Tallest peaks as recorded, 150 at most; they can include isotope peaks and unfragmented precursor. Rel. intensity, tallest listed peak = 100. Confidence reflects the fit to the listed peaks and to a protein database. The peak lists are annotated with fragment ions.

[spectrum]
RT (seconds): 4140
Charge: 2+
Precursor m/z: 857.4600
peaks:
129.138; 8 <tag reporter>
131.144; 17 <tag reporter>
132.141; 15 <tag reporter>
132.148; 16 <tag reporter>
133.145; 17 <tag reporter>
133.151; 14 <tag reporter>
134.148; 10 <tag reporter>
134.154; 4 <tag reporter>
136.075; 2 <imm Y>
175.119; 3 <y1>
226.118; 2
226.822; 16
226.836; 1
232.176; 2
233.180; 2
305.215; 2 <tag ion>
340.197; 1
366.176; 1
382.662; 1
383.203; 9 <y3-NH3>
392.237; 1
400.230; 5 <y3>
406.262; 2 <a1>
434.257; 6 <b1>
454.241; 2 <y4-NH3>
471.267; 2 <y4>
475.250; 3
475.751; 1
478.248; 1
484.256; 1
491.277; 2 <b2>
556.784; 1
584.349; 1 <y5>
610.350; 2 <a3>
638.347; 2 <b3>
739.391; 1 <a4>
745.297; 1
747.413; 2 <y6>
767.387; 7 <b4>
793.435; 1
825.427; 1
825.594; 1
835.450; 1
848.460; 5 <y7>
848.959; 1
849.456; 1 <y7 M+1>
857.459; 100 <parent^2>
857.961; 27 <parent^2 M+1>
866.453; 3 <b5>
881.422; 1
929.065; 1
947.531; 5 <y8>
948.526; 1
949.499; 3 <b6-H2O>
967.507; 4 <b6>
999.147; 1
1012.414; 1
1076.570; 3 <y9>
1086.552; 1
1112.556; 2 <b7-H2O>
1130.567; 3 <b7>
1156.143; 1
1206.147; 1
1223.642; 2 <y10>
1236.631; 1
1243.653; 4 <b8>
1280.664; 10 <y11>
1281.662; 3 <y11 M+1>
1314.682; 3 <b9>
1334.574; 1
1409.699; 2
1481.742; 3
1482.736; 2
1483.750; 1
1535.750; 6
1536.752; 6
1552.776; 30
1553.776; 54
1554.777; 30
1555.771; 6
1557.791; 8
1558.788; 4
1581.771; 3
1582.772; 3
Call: (tmtpro)-EGFEVTYLAPQR [0.99]
Mods: a TMTpro tag on the N-terminus
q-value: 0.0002
Order not fixed by the main ion series: P10-Q11

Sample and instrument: Proteins were digested with trypsin. The instrument used was Orbitrap Fusion Lumos.